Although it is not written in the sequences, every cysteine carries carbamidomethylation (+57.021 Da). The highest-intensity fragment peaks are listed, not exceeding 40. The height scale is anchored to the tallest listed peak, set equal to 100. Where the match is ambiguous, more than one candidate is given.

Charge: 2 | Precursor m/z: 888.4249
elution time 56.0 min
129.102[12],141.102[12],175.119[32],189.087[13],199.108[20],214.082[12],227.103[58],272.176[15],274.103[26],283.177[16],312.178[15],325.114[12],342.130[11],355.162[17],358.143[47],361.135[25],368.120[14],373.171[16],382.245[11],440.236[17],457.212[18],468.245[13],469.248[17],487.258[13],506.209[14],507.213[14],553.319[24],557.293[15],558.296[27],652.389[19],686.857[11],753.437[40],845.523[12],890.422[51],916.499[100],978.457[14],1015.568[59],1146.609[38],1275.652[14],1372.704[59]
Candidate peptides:
* [Carbamyl]-STGDPEMVYTVLQHR (99%)
Modified residues: carbamylation on the N-terminus
Chemical formula: C75H118N22O26S
Calculated monoisotopic mass: 1774.8308 Da
Mass error: +2.5 ppm
Explained intensity: 64%
Cleavages seen: 11 of 14
Protein match: Ankyrin repeat domain-containing protein 13A (ANKRD13A, Q8IZ07)
Protein positions: 83-97
Precursor neutral mass: 1774.835 Da
Fragment annotation:
916.499,y7+
1015.568,y8+
1372.704,y11+
227.103,int(PE)
358.143,int(PEM)
753.437,y6+
1146.609,y9+
175.119,y1+
274.103,int(TGD)
553.319,y4+
199.108,int(PE-CO)
652.389,y5+
457.212,int(PEMV)
440.236,y3+
312.178,y2+
1275.652,y10+
214.082,b2-H2O+
342.130,int(DPE)
686.857,y11++

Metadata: Sample from Homo sapiens. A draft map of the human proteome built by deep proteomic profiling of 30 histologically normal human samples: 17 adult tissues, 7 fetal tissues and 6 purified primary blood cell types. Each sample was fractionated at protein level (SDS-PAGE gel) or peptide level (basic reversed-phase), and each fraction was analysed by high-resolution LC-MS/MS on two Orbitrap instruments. Recorded for this sample: clinical group: histologically normal; time: adult; material: monocytes; extract: basic reversed-phase peptide fractionation; method: basic reversed-phase fractionation, LTQ Orbitrap Elite; fraction: 11. The peptide ions were fragmented by HCD.